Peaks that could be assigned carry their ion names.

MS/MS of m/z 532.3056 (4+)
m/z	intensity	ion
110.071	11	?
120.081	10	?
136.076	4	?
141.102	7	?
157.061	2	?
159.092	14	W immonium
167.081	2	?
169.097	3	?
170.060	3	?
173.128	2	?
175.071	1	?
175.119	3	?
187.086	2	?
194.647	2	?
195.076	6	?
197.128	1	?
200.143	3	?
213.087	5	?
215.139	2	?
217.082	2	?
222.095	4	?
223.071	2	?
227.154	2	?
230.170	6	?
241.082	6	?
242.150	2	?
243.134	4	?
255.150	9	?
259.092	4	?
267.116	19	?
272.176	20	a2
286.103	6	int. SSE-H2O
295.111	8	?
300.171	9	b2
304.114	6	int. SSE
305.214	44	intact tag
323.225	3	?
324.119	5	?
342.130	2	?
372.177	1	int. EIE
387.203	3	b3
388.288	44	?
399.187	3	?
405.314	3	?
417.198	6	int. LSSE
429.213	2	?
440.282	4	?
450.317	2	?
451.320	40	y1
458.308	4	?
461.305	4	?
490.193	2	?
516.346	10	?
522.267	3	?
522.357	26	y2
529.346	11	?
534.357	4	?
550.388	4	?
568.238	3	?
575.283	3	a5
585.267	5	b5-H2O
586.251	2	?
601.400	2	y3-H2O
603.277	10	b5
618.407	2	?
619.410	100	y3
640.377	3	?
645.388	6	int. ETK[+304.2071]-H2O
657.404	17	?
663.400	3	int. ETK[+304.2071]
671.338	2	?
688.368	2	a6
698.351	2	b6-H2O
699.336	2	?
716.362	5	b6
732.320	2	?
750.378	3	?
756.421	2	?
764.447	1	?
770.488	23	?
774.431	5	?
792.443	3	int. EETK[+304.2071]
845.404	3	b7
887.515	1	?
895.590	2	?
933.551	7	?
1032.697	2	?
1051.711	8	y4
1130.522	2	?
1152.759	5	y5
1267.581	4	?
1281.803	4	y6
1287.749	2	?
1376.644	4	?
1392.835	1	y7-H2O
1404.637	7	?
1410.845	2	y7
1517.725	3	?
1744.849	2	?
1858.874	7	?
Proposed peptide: WLSSEIEETK[+304.2071]PAK[+304.2071]
Chance of being right: 99%
Modifications: a TMTpro tag on K10 and a TMTpro tag on K13
Formula: C84[13C]14H158N18[15N]4O29
Monoisotopic mass: 2125.1916 Da
Precursor mass error: +0.8 ppm
Matched intensity: 49%
Cleavages seen: 10 of 12
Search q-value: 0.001
Measured neutral mass: 2125.193 Da
Residues whose order the peaks leave open: W1-L2, S4-E5

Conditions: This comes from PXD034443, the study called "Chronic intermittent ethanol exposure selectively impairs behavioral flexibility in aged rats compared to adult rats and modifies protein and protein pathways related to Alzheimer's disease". This sample is of Rattus norvegicus origin. Sample details: material: hippocampus; time: young adult (8 weeks old at start); tmt mix: ethanol gavage and water gavage rats; fraction: 23. Cleavage enzyme: trypsin. The peptides were measured on Q Exactive HF.